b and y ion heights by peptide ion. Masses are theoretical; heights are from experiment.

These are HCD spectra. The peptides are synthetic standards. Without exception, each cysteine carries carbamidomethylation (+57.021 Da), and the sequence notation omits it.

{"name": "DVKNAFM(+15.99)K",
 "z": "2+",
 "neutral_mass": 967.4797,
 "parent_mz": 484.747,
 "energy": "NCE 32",
 "productMz": [147.113, 215.103, 294.148, 338.177, 343.198, 377.699, 427.234, 441.217, 457.241, 512.254, 528.278, 626.297, 675.346, 754.392, 853.460],
 "rel_int": [44, 23, 39, 1, 4, 100, 61, 23, 10, 27, 19, 87, 10, 56, 1],
 "annotation": ["y_1", "b_2", "y_2", "b_6²⁺", "b_3", "y_6²⁺", "y_7²⁺", "y_3", "b_4", "y_4", "b_5", "y_5", "b_6", "y_6", "y_7"]}

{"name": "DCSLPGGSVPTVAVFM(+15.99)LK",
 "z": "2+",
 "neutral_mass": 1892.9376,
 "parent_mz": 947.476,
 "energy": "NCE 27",
 "productMz": [260.197, 276.065, 363.097, 407.232, 476.181, 511.291, 554.301, 653.369, 687.277, 709.889, 724.406, 766.431, 774.309, 873.377, 924.522, 1021.575, 1120.643, 1170.546, 1207.676, 1264.697, 1321.718, 1418.771, 1531.855, 1618.887],
 "rel_int": [1, 13, 26, 1, 5, 1, 6, 4, 1, 79, 9, 8, 1, 4, 1, 55, 6, 1, 5, 5, 6, 100, 1, 1],
 "annotation": ["y_2", "b_2", "b_3", "y_3", "b_4", "y_9²⁺", "y_4", "y_5", "b_7", "y_14²⁺", "y_6", "y_15²⁺", "b_8", "b_9", "y_8", "y_9", "y_10", "b_12", "y_11", "y_12", "y_13", "y_14", "y_15", "y_16"]}

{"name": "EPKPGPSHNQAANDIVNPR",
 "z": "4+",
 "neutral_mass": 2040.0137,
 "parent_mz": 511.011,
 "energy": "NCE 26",
 "productMz": [175.119, 243.145, 272.172, 299.687, 386.215, 485.283, 572.281, 598.367, 607.799, 664.821, 722.334, 778.876],
 "rel_int": [4, 4, 10, 4, 30, 100, 6, 5, 5, 4, 47, 10],
 "annotation": ["y_1", "y_4²⁺", "y_2", "y_5²⁺", "y_3", "y_4", "b_11²⁺", "y_5", "b_12²⁺", "b_13²⁺", "b_14²⁺", "b_15²⁺"]}

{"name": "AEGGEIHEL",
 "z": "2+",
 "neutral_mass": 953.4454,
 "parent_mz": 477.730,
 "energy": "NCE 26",
 "productMz": [132.102, 201.087, 258.108, 261.145, 398.203, 442.211, 511.287, 640.330, 694.315, 697.352, 754.373, 883.416],
 "rel_int": [1, 45, 4, 1, 16, 2, 11, 2, 1, 7, 100, 4],
 "annotation": ["y_1", "b_2", "b_3", "y_2", "y_3", "y_8²⁺", "y_4", "y_5", "b_7", "y_6", "y_7", "y_8"]}

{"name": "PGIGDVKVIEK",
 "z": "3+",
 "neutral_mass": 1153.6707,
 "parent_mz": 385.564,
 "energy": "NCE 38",
 "productMz": [147.113, 155.081, 268.166, 276.155, 308.705, 325.187, 334.192, 358.239, 383.727, 389.239, 415.753, 440.214, 444.263, 488.308, 539.282, 616.403, 667.377, 715.471, 766.446, 830.498, 887.520],
 "rel_int": [65, 100, 22, 61, 10, 32, 1, 7, 3, 51, 1, 74, 5, 63, 7, 31, 7, 6, 1, 2, 10],
 "annotation": ["y_1", "b_2", "b_3", "y_2", "y_5²⁺", "b_4", "b_7²⁺", "y_6²⁺", "b_8²⁺", "y_3", "y_7²⁺", "b_5", "y_8²⁺", "y_4", "b_6", "y_5", "b_7", "y_6", "b_8", "y_7", "y_8"]}

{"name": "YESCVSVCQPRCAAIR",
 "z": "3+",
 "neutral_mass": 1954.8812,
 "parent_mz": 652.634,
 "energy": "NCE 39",
 "productMz": [175.119, 288.203, 293.113, 359.240, 380.145, 422.235, 430.277, 486.264, 566.279, 590.308, 615.813, 659.329, 708.864, 788.879, 832.395, 843.462, 896.916, 1131.551],
 "rel_int": [65, 4, 57, 5, 7, 12, 6, 6, 22, 10, 17, 100, 59, 25, 99, 2, 21, 2],
 "annotation": ["y_1", "y_2", "b_2", "y_3", "b_3", "y_7²⁺", "y_4", "y_8²⁺", "y_9²⁺", "y_5", "y_10²⁺", "y_11²⁺", "y_12²⁺", "y_13²⁺", "y_14²⁺", "y_7", "y_15²⁺", "y_9"]}

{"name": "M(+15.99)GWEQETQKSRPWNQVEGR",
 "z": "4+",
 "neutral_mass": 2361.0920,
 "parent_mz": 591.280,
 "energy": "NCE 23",
 "productMz": [175.119, 205.064, 232.140, 361.183, 391.143, 452.909, 460.251, 529.278, 572.292, 592.270, 614.813, 614.978, 634.957, 657.993, 667.979, 678.860, 710.994, 720.019, 739.026, 742.889, 793.413],
 "rel_int": [2, 14, 8, 13, 17, 3, 7, 17, 13, 4, 12, 38, 3, 100, 2, 9, 5, 56, 59, 4, 5],
 "annotation": ["y_1", "b_2", "y_2", "y_3", "b_3", "y_11³⁺", "y_4", "y_13³⁺", "y_14³⁺", "b_14³⁺", "y_10²⁺", "y_15³⁺", "b_15³⁺", "y_16³⁺", "b_16³⁺", "y_11²⁺", "b_17³⁺", "y_17³⁺", "y_18³⁺", "y_12²⁺", "y_13²⁺"]}

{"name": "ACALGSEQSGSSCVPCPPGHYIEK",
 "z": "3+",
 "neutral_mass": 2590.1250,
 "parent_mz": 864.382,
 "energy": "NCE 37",
 "productMz": [147.113, 232.075, 276.155, 303.112, 389.239, 416.196, 422.222, 470.748, 552.303, 560.250, 599.290, 689.362, 746.383, 817.351, 843.436, 904.383, 940.489, 961.404, 1100.519, 1197.572, 1296.641, 1687.757],
 "rel_int": [5, 34, 5, 39, 4, 5, 4, 8, 5, 1, 3, 4, 5, 2, 17, 2, 100, 1, 8, 49, 4, 1],
 "annotation": ["y_1", "b_2", "y_2", "b_3", "y_3", "b_4", "y_7²⁺", "y_8²⁺", "y_4", "b_6", "y_10²⁺", "y_5", "y_6", "b_8", "y_7", "b_9", "y_8", "b_10", "y_9", "y_10", "y_11", "y_15"]}

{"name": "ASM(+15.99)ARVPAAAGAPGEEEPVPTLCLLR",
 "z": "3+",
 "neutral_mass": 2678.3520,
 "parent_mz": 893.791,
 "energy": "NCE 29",
 "productMz": [175.119, 288.203, 400.708, 436.226, 436.755, 471.745, 500.256, 533.250, 534.815, 535.774, 561.318, 632.318, 663.858, 674.402, 677.333, 775.449, 800.408, 805.416, 840.935, 871.445, 872.502, 942.483, 971.571, 999.504, 1068.623, 1070.541, 1197.666, 1326.709, 1512.773, 1609.825],
 "rel_int": [12, 2, 4, 10, 26, 8, 24, 3, 4, 8, 10, 9, 2, 6, 3, 3, 3, 44, 4, 13, 74, 11, 6, 14, 92, 100, 17, 12, 5, 15],
 "annotation": ["y_1", "y_2", "b_8²⁺", "b_9²⁺", "y_7²⁺", "b_10²⁺", "b_11²⁺", "b_5", "y_9²⁺", "b_12²⁺", "y_4", "b_6", "y_11²⁺", "y_5", "b_15²⁺", "y_6", "b_8", "y_14²⁺", "y_15²⁺", "b_9", "y_7", "b_10", "y_8", "b_11", "y_9", "b_12", "y_10", "y_11", "y_13", "y_14"]}

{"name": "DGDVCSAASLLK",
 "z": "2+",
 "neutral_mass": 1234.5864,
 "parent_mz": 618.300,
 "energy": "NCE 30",
 "productMz": [147.113, 173.056, 260.197, 288.083, 373.281, 387.151, 425.229, 460.313, 474.763, 531.350, 547.182, 602.387, 689.419, 776.288, 849.450, 948.518, 1063.545],
 "rel_int": [7, 14, 8, 96, 5, 11, 9, 11, 4, 12, 2, 14, 49, 1, 100, 16, 2],
 "annotation": ["y_1", "b_2", "y_2", "b_3", "y_3", "b_4", "y_8²⁺", "y_4", "y_9²⁺", "y_5", "b_5", "y_6", "y_7", "b_8", "y_8", "y_9", "y_10"]}

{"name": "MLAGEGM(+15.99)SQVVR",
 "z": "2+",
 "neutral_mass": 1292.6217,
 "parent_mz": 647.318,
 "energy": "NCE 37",
 "productMz": [175.119, 245.132, 274.187, 316.169, 373.256, 501.314, 588.346, 735.382, 792.403, 921.446, 978.467, 1049.504],
 "rel_int": [77, 100, 32, 21, 30, 21, 58, 14, 62, 13, 52, 65],
 "annotation": ["y_1", "b_2", "y_2", "b_3", "y_3", "y_4", "y_5", "y_6", "y_7", "y_8", "y_9", "y_10"]}

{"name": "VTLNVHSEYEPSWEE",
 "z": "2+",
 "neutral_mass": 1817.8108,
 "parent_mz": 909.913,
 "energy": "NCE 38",
 "productMz": [148.060, 201.123, 277.103, 314.207, 428.250, 463.182, 527.319, 550.214, 635.309, 647.267, 664.378, 751.410, 860.378, 880.452, 1043.516, 1172.558, 1269.611, 1356.643],
 "rel_int": [44, 50, 35, 5, 100, 28, 60, 7, 5, 52, 95, 66, 3, 77, 59, 96, 4, 10],
 "annotation": ["y_1", "b_2", "y_2", "b_3", "b_4", "y_3", "b_5", "y_4", "b_11²⁺", "y_5", "b_6", "b_7", "y_14²⁺", "b_8", "b_9", "b_10", "b_11", "b_12"]}

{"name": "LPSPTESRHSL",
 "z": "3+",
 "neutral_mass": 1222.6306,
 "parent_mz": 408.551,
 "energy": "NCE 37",
 "productMz": [110.071, 132.102, 211.144, 219.134, 300.167, 356.193, 364.688, 415.212, 463.738, 507.254, 512.294, 599.326, 728.369, 829.416, 926.469, 1013.501],
 "rel_int": [12, 8, 7, 13, 2, 10, 2, 12, 58, 18, 5, 47, 52, 100, 55, 18],
 "annotation": ["imm. H", "y_1", "b_2", "y_2", "y_5²⁺", "y_3", "y_6²⁺", "y_7²⁺", "y_8²⁺", "y_9²⁺", "y_4", "y_5", "y_6", "y_7", "y_8", "y_9"]}

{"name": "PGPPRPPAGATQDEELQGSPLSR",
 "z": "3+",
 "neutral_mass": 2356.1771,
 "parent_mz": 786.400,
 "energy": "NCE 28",
 "productMz": [155.081, 175.119, 236.648, 252.134, 262.151, 349.187, 372.704, 375.235, 385.719, 414.230, 429.246, 449.748, 472.288, 500.272, 505.288, 559.320, 564.301, 602.341, 615.802, 616.341, 621.815, 679.831, 686.336, 730.355, 744.400, 750.857, 770.431, 807.400, 827.452, 857.484, 871.429, 878.429, 898.489, 899.940, 926.955, 943.456, 986.527, 999.537, 1048.524, 1053.532, 1102.059, 1115.569, 1127.596, 1130.569, 1230.596, 1242.623, 1358.655, 1371.665, 1459.702, 1500.708, 1613.792],
 "rel_int": [11, 7, 3, 2, 9, 1, 7, 3, 2, 2, 4, 8, 40, 10, 10, 16, 15, 14, 3, 100, 33, 2, 26, 7, 67, 59, 5, 28, 4, 37, 26, 1, 13, 6, 4, 8, 14, 7, 2, 4, 5, 10, 5, 8, 13, 4, 3, 2, 1, 3, 2],
 "annotation": ["b_2", "y_1", "y_4²⁺", "b_3", "y_2", "b_4", "y_7²⁺", "y_3", "b_8²⁺", "b_9²⁺", "y_8²⁺", "b_10²⁺", "y_4", "b_11²⁺", "b_5", "y_5", "b_12²⁺", "b_6", "y_11²⁺", "y_6", "b_13²⁺", "y_12²⁺", "b_14²⁺", "y_13²⁺", "y_7", "b_15²⁺", "b_8", "b_16²⁺", "b_9", "y_8", "b_17²⁺", "y_17²⁺", "b_10", "b_18²⁺", "y_18²⁺", "b_19²⁺", "y_9", "b_11", "b_21²⁺", "y_20²⁺", "y_21²⁺", "y_10", "b_12", "y_22²⁺", "y_11", "b_13", "y_12", "b_14", "y_13", "b_15", "b_16"]}